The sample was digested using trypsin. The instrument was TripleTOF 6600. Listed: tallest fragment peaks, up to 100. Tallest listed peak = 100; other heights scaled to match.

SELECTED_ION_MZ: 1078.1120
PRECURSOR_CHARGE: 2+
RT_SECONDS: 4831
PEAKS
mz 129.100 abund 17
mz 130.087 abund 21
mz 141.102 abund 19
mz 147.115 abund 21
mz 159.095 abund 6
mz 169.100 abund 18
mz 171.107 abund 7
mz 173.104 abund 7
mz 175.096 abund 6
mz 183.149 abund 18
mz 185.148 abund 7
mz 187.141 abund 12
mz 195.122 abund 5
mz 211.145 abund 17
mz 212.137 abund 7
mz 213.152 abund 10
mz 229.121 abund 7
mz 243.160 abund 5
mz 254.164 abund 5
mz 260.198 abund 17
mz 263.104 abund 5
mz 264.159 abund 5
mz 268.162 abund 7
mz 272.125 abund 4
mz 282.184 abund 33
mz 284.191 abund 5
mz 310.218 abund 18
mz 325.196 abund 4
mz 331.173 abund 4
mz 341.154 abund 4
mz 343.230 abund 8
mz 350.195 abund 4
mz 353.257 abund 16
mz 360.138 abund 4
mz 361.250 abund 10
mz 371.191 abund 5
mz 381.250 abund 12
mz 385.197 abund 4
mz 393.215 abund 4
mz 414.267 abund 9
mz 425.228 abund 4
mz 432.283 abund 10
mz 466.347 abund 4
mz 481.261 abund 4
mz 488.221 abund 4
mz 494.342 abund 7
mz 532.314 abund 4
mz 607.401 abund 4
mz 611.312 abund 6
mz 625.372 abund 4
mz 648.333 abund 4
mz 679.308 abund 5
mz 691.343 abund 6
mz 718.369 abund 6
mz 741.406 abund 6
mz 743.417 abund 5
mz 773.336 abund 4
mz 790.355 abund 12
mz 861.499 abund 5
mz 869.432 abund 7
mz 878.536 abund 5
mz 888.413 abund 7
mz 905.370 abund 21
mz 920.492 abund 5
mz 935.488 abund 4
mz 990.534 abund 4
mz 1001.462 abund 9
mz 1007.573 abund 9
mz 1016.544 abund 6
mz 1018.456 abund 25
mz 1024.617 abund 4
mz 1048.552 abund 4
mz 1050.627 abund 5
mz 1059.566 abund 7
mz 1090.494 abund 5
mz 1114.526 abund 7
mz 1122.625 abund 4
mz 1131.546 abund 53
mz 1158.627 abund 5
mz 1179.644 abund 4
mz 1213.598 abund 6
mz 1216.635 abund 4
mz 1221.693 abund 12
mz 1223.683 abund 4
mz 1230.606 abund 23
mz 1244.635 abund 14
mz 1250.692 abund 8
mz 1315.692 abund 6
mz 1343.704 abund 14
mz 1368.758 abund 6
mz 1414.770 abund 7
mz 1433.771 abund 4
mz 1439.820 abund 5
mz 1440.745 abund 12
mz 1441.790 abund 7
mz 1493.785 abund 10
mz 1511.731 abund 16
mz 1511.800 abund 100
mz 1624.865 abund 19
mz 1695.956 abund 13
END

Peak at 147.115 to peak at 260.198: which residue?
Subtraction gives 113.083, which matches the residue mass of leucine or isoleucine (L/I) (113.084).

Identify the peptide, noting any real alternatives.
APLVLLDRENQFDIVATLK
Confidence: 0.99

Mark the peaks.
147.115 = y1, 260.198 = y2, 361.250 = y3, 432.283 = y4, 1433.771 = y12, 169.100 = b2, 282.184 = b3, 381.250 = b4, 494.342 = b5, 878.536 = b8, 1007.573 = b9, 1511.800 = b13, 1624.865 = b14, 130.087 = y1-NH3, 343.230 = y3-H2O, 414.267 = y4-H2O, 1493.785 = b13-H2O, 141.102 = a2, 353.257 = a4

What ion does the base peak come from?
m/z 1511.800 is assigned as b13, that is, the first 13 residues (APLVLLDRENQFD), charge 1+.